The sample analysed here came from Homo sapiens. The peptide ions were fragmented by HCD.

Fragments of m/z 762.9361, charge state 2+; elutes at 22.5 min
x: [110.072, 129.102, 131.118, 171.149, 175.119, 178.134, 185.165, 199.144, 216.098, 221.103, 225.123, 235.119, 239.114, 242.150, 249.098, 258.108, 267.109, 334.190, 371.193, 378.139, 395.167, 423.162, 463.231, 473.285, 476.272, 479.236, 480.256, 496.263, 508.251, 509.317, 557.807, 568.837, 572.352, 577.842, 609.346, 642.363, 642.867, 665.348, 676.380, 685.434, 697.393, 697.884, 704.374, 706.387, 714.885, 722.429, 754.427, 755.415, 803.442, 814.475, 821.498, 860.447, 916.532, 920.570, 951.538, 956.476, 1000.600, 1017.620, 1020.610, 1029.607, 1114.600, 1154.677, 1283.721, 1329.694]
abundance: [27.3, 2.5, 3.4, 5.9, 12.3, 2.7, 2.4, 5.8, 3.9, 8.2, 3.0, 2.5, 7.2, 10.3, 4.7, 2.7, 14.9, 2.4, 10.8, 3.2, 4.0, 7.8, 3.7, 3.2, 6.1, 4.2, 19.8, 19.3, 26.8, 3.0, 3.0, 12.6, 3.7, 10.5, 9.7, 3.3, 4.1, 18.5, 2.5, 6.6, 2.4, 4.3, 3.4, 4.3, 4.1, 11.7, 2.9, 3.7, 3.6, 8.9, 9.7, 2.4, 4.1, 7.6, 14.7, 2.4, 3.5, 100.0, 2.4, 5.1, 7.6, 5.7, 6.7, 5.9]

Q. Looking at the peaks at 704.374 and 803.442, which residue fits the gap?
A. Delta = 99.068; match: valine (V) (residue mass 99.068).

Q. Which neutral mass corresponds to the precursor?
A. Take the m/z, subtract 1.00728, multiply what remains by 2, and you get 1523.858 Da.

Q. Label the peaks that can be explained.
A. 175.119 is y1 +R, 496.263 is y4 +PSH, 609.346 is y5 +L, 722.429 is y6 +L, 821.498 is y7 +V, 920.570 is y8 +V, 1017.620 is y9 +P, 509.317 is y9(2+), 1154.677 is y10 +H, 577.842 is y10(2+), 1283.721 is y11 +E, 642.363 is y11(2+), 706.387 is y12(2+) +Q, 242.150 is b2 +IQ, 371.193 is b3 +E, 508.251 is b4 +H, 704.374 is b6 +PV, 803.442 is b7 +V, 916.532 is b8 +L, 1029.607 is b9 +L, 479.236 is y4-17, 1000.600 is y9-17, 568.837 is y10-18(2+), 697.393 is y12-18(2+), 697.884 is y12-17(2+), 225.123 is b2-17, 480.256 is a4, 676.380 is a6, 754.427 is precursor-17(2+), 171.149 is VV-28 internal, 199.144 is VV internal, 235.119 is HP internal, 239.114 is EH-28 internal, 249.098 is EH-18 internal, 258.108 is QE internal, 267.109 is EH internal, 334.190 is HPV internal, 395.167 is QEH internal, 463.231 is EHPV internal, 110.072 is immonium H, 642.867 is y11(2+) 13C

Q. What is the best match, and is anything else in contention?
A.
- IQEHPVVLLPSHR, 99%

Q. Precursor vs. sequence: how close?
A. The m/z should be 762.9359 in theory, so the error is +0.3 ppm.

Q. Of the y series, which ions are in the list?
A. y1, y4, y5, y6, y7, y8, y9, y10, y11 and y12.

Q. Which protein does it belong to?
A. Dihydroxyacetone phosphate acyltransferase (GNPAT, O15228), residues 151 to 163.